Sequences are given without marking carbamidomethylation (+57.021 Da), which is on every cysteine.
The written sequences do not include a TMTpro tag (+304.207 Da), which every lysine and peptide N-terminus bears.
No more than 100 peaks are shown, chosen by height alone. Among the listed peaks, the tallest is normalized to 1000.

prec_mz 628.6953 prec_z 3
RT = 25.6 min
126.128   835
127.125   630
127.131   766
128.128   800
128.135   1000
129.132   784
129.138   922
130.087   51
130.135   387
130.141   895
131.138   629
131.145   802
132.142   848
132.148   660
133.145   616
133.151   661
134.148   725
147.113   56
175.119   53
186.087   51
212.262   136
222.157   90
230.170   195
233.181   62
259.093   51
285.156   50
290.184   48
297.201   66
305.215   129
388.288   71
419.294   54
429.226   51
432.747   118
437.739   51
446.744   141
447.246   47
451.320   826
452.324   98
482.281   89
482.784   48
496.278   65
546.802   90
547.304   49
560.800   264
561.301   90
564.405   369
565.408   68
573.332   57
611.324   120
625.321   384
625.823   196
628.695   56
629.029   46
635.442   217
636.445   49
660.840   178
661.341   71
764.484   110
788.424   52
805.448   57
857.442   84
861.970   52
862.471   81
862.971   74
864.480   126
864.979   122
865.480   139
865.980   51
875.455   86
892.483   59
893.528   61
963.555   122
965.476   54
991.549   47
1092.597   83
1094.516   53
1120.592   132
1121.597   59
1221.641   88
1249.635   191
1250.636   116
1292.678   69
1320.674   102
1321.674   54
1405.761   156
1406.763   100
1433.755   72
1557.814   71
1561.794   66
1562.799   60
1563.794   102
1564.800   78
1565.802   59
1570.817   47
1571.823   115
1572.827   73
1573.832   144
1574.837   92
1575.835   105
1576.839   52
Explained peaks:
m/z 451.320: y_1 +K
m/z 564.405: y_2 +L
m/z 635.442: y_3 +A
m/z 764.484: y_4 +E
m/z 893.528: y_5 +E
m/z 805.448: b_4
m/z 892.483: b_5 +S
m/z 446.744: b_5^2
m/z 991.549: b_6 +V
m/z 496.278: b_6^2
m/z 1120.592: b_7 +E
m/z 560.800: b_7^2
m/z 1249.635: b_8 +E
m/z 625.321: b_8^2
m/z 1320.674: b_9 +A
m/z 660.840: b_9^2
m/z 1433.755: b_10 +L
m/z 1405.761: y_10-H2O
m/z 573.332: b_2-NH3
m/z 788.424: b_4-NH3
m/z 875.455: b_5-NH3
m/z 437.739: b_5-H2O^2
m/z 963.555: a_6
m/z 1092.597: a_7
m/z 1221.641: a_8
m/z 1292.678: a_9
m/z 628.695: precursor^3
m/z 259.093: internal EE
m/z 305.215: cleaved tag
m/z 126.128: reporter
m/z 127.125: reporter
m/z 127.131: reporter
m/z 128.128: reporter
m/z 128.135: reporter
m/z 129.132: reporter
m/z 129.138: reporter
m/z 130.135: reporter
m/z 130.141: reporter
m/z 131.138: reporter
m/z 131.145: reporter
m/z 132.142: reporter
m/z 132.148: reporter
m/z 133.145: reporter
m/z 133.151: reporter
m/z 134.148: reporter
m/z 447.246: b_5^2 13C
m/z 452.324: y_1 13C
m/z 561.301: b_7^2 13C
m/z 565.408: y_2 13C
m/z 625.823: b_8^2 13C
m/z 629.029: precursor^3 13C
m/z 636.445: y_3 13C
m/z 661.341: b_9^2 13C
m/z 1121.597: b_7 13C
m/z 1250.636: b_8 13C
m/z 1321.674: b_9 13C
m/z 1406.763: y_10-H2O 13C
Possible sequences:
* RESQSVEEALK (very high, 99%)
Modifications: only the fixed ones
Molecular formula: C68[13C]14H140N18[15N]4O27
Mass error: +1.7 ppm
Intensity explained: 83%
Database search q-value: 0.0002
Protein match: GMP synthase [glutamine-hydrolyzing] (Gmps, Q4V7C6)
Location: 278-288
Precursor neutral mass: 1883.064 Da
Order not shown by the fragments: R1-Q4

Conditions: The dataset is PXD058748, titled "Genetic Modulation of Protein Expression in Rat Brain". The sample was sourced from Rattus norvegicus. Sample details: material: whole brain. Protein cleavage by trypsin. Peptides were fragmented with HCD and the spectra were recorded on Orbitrap Fusion.